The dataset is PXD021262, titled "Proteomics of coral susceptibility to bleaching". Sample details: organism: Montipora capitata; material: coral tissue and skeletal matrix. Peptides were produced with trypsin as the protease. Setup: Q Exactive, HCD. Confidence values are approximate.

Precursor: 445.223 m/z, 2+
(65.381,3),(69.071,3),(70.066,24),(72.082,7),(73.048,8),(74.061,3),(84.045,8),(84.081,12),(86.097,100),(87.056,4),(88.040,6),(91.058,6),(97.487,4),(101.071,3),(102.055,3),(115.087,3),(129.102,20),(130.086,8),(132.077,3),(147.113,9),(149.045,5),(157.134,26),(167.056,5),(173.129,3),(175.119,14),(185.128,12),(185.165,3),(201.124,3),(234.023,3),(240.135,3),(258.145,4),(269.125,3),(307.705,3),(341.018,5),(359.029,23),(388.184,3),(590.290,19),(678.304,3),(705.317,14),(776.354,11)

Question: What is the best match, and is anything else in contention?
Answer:
1. IADGGTAER, 98%

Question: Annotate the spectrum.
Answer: [(175.119, "y1"), (590.290, "y6"), (705.317, "y7"), (776.354, "y8"), (185.128, "b2"), (157.134, "a2"), (74.061, "imm T"), (84.045, "imm E-H2O"), (86.097, "imm L/I"), (88.040, "imm D"), (102.055, "imm E")]